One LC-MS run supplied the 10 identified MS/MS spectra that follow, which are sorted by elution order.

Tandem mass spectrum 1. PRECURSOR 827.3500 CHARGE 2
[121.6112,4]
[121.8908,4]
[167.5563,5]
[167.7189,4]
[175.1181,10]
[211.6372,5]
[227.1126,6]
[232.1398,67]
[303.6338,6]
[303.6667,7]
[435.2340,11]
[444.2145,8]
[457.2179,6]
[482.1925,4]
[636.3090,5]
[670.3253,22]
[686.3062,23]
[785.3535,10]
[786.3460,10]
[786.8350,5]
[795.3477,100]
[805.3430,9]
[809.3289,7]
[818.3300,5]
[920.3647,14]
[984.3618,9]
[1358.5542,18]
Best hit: SRAEM[+15.9949]YDDVHSDGR [strong, 90%]
Annotated peaks:
- 795.35: p-CH4SO++
- 232.14: y2
- 670.33: y6
- 1358.55: b12-CH4SO
- 920.36: b8-CH4SO
- 175.12: y1
- 785.35: y7
- 984.36: b8
- 805.34: b7-CH4SO
- 444.21: b4
- 227.11: b2-NH3
- 818.33: p-H2O++

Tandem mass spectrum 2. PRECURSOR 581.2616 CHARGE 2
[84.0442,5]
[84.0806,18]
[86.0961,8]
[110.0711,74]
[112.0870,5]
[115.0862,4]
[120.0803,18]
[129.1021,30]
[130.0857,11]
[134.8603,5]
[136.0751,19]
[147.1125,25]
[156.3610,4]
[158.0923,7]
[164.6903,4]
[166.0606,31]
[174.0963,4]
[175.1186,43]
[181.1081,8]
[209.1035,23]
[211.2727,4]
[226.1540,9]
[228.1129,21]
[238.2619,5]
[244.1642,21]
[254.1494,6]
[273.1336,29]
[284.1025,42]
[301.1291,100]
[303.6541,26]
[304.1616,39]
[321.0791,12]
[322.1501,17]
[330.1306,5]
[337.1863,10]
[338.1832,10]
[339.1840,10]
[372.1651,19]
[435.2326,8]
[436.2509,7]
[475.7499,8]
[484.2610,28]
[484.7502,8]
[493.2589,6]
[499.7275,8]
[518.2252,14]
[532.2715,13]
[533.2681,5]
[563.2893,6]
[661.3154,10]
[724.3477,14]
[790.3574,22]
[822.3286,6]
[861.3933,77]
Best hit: YHAEEVEER [very strong, 99%]
Annotated peaks:
- 301.13: b2
- 861.39: y7
- 110.07: H immonium
- 175.12: y1
- 304.16: y2
- 273.13: a2
- 209.10: int. HA
- 790.36: y6
- 372.17: b3
- 136.08: Y immonium
- 532.27: y4
- 661.32: y5
- 181.11: int. HA-CO
- 499.73: y8++
- 158.09: y1-NH3
- 112.09: R-NH3 immonium
- 330.13: int. AEE
- 84.04: E-H2O immonium

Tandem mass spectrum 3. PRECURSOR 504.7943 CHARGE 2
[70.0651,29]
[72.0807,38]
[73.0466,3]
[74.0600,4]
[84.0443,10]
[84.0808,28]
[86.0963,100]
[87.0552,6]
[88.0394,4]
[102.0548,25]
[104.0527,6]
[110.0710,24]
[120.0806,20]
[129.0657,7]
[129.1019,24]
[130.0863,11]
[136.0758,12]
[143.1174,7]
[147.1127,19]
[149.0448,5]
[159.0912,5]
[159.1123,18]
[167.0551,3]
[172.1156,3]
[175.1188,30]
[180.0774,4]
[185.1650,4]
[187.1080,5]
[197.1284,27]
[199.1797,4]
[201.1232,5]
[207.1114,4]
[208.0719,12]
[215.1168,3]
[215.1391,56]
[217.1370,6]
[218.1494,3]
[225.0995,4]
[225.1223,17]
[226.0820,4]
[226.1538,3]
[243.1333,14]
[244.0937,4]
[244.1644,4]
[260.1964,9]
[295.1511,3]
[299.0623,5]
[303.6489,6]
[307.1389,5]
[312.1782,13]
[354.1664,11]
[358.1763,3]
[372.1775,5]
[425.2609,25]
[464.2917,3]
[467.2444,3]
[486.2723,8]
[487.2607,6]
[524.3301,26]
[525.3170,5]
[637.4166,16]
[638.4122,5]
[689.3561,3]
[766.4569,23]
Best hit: EIELVIHR [very strong, 99%]
Annotated peaks:
- 86.10: L/I immonium
- 215.14: a2
- 72.08: V immonium
- 175.12: y1
- 524.33: y4
- 102.05: a1
- 425.26: y3
- 110.07: H immonium
- 766.46: y6
- 225.12: b2-H2O
- 637.42: y5
- 243.13: b2
- 312.18: y2
- 354.17: b3-H2O
- 84.04: E-H2O immonium
- 372.18: b3
- 467.24: b4-H2O
- 295.15: y2-NH3

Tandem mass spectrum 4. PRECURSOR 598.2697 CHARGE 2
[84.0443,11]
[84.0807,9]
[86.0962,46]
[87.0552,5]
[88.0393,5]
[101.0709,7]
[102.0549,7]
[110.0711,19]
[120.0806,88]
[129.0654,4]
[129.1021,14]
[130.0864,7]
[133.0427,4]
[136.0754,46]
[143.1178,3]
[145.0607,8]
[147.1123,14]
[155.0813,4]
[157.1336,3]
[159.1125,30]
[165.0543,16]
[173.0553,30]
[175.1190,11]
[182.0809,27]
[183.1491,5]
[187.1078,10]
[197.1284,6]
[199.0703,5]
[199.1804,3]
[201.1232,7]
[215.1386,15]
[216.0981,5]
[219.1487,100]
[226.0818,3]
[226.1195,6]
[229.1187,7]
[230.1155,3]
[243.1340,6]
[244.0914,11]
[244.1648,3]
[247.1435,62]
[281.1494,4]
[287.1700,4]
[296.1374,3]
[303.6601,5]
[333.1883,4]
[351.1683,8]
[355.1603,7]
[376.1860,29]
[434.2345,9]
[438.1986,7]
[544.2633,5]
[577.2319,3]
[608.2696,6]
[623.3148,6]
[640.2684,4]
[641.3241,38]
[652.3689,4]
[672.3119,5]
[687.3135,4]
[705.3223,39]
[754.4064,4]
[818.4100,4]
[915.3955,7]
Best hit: DGATSAHFQVY [very strong, 99%]
Annotated peaks:
- 120.08: F immonium
- 136.08: Y immonium
- 173.06: b2
- 182.08: y1
- 110.07: H immonium
- 244.09: b3
- 84.04: Q-NH3 immonium
- 145.06: a2
- 915.40: b9
- 101.07: Q immonium
- 216.10: a3
- 88.04: a1
- 640.27: b7
- 281.15: y2
- 226.08: b3-H2O
- 230.12: int. GAT
- 296.14: int. SAH

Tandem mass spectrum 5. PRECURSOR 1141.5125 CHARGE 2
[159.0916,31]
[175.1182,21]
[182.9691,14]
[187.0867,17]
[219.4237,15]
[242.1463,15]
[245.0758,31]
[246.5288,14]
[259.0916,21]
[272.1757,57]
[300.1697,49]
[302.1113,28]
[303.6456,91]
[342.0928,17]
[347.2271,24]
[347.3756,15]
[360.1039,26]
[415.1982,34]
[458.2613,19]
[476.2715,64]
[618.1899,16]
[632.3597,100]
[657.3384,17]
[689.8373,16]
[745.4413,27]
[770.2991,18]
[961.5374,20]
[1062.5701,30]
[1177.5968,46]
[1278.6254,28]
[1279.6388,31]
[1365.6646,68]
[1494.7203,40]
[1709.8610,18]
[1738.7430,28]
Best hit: IWDEDEESTDTSEIGVETVK [very strong, 99%]
Annotated peaks:
- 632.36: y6
- 1365.66: y13
- 476.27: y4
- 272.18: a2
- 300.17: b2
- 1177.60: y11
- 1494.72: y14
- 415.20: b3
- 159.09: W immonium
- 245.08: int. DE
- 1279.64: y12 isotope
- 1062.57: y10
- 1278.63: y12
- 302.11: int. WD
- 745.44: y7
- 360.10: int. DED
- 347.23: y3
- 259.09: int. EE
- 961.54: y9
- 458.26: y4-H2O
- 770.30: b6-H2O
- 342.09: int. DED-H2O

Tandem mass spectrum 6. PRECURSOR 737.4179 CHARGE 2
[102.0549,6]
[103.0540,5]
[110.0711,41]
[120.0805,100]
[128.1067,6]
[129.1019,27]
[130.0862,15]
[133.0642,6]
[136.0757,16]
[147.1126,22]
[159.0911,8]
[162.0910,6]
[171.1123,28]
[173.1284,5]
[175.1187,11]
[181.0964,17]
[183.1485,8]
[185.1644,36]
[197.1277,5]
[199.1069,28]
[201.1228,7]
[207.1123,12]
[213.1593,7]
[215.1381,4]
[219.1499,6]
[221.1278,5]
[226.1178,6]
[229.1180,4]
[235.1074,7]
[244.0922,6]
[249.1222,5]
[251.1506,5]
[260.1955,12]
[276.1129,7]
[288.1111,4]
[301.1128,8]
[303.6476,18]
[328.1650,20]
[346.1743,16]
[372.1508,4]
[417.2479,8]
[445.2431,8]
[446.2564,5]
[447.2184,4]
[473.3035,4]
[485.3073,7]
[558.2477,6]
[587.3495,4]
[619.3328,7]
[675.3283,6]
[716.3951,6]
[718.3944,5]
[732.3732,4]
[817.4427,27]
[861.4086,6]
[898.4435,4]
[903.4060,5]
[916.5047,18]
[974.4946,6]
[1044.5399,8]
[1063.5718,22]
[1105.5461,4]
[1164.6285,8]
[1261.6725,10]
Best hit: VIPTFVTENNVIK [very strong, 99%]
Annotated peaks:
- 120.08: F immonium
- 185.16: a2
- 129.10: y1-H2O
- 817.44: y7
- 1063.57: y9
- 147.11: y1
- 328.17: int. PTF-H2O
- 916.50: y8
- 346.17: int. PTF
- 130.09: y1-NH3
- 260.20: y2
- 1261.67: y11
- 445.24: int. PTFV
- 1164.63: y10
- 213.16: b2
- 675.33: int. PTFVTE
- 716.40: y6
- 102.05: E immonium
- 587.35: y5
- 473.30: y4

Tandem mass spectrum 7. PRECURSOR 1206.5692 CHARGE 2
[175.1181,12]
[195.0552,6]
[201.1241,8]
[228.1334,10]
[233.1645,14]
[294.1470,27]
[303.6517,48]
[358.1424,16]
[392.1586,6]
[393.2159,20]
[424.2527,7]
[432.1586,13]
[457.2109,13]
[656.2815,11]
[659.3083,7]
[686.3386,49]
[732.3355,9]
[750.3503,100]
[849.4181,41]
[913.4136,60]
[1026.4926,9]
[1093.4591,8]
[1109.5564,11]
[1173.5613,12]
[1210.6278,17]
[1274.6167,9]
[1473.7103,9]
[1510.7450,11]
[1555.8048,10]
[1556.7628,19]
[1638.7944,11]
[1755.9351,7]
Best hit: FISGSM[+15.9949]AGATAQTFIYPMEVM[+15.9949]K [strong, 90%]
Annotated peaks:
- 750.35: y6
- 913.41: y7
- 849.42: y7-CH4SO
- 294.15: y2
- 393.22: y3
- 358.14: int. PME
- 233.16: a2
- 457.21: int. PMEV
- 1173.56: y9
- 732.34: y6-H2O
- 1026.49: y8
- 1473.71: y12
- 1274.62: y10
- 201.12: int. IS

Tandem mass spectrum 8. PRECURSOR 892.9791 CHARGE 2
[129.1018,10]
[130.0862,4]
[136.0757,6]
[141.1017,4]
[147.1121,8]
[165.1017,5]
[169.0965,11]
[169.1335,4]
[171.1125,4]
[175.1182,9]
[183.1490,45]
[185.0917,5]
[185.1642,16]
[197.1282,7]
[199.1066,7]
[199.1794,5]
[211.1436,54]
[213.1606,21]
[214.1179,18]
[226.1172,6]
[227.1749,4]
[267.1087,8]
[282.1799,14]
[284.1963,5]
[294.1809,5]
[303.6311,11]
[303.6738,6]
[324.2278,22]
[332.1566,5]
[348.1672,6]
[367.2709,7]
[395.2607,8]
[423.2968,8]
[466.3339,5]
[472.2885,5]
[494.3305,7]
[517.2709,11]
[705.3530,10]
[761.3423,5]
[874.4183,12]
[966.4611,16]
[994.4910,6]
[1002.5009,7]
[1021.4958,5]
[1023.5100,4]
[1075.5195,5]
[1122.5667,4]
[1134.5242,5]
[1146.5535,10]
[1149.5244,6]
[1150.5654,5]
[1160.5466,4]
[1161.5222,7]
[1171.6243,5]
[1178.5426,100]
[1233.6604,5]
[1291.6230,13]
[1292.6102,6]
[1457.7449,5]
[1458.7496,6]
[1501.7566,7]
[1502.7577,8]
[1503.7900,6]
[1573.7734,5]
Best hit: VLAPILPDNFSTPTGSR [very strong, 99%]
Annotated peaks:
- 1178.54: y11
- 324.23: int. PIL
- 213.16: b2
- 966.46: y9
- 185.16: a2
- 282.18: int. LAP
- 1291.62: y12
- 517.27: y5
- 705.35: y7
- 175.12: y1
- 395.26: int. LAPI
- 1502.76: y14 isotope
- 1501.76: y14
- 494.33: b5
- 1161.52: y11-NH3
- 466.33: a5
- 284.20: b3

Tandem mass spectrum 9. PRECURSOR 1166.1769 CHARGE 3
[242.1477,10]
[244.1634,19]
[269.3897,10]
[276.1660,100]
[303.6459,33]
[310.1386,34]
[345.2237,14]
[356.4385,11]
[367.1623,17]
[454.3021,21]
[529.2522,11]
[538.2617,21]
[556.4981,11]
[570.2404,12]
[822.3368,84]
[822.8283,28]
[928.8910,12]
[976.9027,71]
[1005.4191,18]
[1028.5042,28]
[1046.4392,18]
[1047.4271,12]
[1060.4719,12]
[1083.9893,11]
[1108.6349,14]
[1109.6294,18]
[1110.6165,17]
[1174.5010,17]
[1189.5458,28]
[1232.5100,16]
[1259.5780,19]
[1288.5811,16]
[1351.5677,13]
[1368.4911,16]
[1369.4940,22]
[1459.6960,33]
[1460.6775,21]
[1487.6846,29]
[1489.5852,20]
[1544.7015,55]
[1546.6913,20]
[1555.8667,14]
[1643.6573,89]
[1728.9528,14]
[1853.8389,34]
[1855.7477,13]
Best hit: ERGWSGNSWGGISLGPPDPGPC[+57.0215]GETYEDFDTR [strong, 90%]
Annotated peaks:
- 276.17: y2
- 1643.66: y14
- 822.34: y14++
- 976.90: y17++
- 1544.70: b15
- 310.14: int. PPD
- 1853.84: b18
- 1487.68: b14
- 538.26: y4
- 1489.59: y12
- 1005.42: y18++
- 1046.44: y8
- 367.16: int. GPPD
- 1174.50: b11
- 1232.51: y10
- 1855.75: y16
- 1060.47: b9
- 529.25: b4

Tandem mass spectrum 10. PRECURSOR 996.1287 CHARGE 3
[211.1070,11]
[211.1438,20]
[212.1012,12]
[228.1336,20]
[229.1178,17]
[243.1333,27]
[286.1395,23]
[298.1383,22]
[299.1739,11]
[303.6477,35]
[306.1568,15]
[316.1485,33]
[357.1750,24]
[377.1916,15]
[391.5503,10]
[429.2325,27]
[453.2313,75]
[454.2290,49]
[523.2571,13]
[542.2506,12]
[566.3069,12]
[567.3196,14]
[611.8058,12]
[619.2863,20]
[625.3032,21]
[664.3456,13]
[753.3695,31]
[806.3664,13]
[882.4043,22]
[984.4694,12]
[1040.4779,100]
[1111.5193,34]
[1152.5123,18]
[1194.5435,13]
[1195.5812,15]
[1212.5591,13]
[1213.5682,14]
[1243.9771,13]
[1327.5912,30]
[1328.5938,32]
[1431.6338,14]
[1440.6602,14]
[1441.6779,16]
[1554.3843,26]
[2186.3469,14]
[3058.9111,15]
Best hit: QVEVDGQQC[+57.0215]M[+15.9949]LEILDTAGTEQFTAMR [strong, 90%]
Annotated peaks:
- 1040.48: y9
- 1111.52: y10
- 1328.59: y12 isotope
- 753.37: y6
- 1327.59: y12
- 357.18: b3
- 882.40: y7
- 625.30: y5
- 228.13: b2
- 377.19: y3
- 306.16: y2
- 1440.66: y13
- 1213.57: y11 isotope
- 1194.54: y11-H2O
- 1212.56: y11
- 211.11: b2-NH3

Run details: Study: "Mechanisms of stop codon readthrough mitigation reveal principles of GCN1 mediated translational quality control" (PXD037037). Organisms in this study: Caenorhabditis elegans and Homo sapiens. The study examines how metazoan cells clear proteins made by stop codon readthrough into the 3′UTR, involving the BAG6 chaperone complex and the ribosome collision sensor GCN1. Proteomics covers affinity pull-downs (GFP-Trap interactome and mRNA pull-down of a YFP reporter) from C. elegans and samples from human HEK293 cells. Proteins were cut into peptides with trypsin. Peptides were fragmented with HCD and the spectra were recorded on Q Exactive HF.